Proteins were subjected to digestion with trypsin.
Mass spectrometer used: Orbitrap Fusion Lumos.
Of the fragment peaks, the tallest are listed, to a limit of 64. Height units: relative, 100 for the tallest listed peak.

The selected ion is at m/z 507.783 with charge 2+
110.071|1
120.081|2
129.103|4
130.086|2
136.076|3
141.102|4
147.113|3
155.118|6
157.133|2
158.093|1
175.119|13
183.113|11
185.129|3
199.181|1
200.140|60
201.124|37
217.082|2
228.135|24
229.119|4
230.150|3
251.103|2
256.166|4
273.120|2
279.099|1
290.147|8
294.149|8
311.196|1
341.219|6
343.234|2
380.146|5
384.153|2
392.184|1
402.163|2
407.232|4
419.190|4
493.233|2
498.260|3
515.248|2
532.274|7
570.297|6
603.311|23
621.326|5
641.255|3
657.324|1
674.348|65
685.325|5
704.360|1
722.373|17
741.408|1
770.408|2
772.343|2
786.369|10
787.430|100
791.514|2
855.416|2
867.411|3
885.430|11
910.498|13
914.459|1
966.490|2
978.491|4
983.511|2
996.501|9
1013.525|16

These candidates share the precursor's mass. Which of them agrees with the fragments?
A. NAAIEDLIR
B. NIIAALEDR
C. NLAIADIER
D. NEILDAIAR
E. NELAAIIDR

B

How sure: 99%
Fragment ions:
157.133	int IA-CO
158.093	y1-NH3
175.119	y1
185.129	int IA
200.140	a2
228.135	b2
256.166	int IAA
273.120	y2-NH3
290.147	y2
341.219	b3
402.163	y3-NH3
419.190	y3
515.248	y4-NH3
532.274	y4
603.311	y5
657.324	y6-NH3
674.348	y6
770.408	y7-NH3
787.430	y7